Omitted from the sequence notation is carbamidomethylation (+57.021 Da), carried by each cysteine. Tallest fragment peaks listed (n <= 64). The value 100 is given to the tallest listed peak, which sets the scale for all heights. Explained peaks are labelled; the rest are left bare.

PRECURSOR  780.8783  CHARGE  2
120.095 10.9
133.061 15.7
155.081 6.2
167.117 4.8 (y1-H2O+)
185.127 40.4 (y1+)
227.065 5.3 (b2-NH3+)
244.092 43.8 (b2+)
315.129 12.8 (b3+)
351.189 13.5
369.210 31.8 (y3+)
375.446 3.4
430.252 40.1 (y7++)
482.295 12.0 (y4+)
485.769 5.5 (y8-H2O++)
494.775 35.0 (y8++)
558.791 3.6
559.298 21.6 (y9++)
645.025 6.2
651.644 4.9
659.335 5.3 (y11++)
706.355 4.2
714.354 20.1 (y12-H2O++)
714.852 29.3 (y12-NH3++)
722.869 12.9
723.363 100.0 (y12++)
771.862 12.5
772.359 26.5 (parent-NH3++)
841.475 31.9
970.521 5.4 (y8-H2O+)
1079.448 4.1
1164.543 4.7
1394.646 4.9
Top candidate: DQAEEEPNR[Label:13C(6)15N(4)]IPSR[Label:13C(6)15N(4)]
Reliability: 99%
Competing matches: none
Modifications: a heavy SILAC label on R9 and a heavy SILAC label on R13
Calculated monoisotopic mass: 1559.7443 Da

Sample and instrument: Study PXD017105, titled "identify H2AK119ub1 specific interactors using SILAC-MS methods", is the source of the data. Origin (species): Homo sapiens. Experimental condition: strain: HEK293T; material: nuclear extract pull-down; extract: mononucleosome pull-down, in-gel digest; bait: H2AK119ub1 mononucleosome and unmodified H2A mononucleosome mixed. The proteins underwent trypsin digestion. Recorded with HCD fragmentation (instrument: Q Exactive).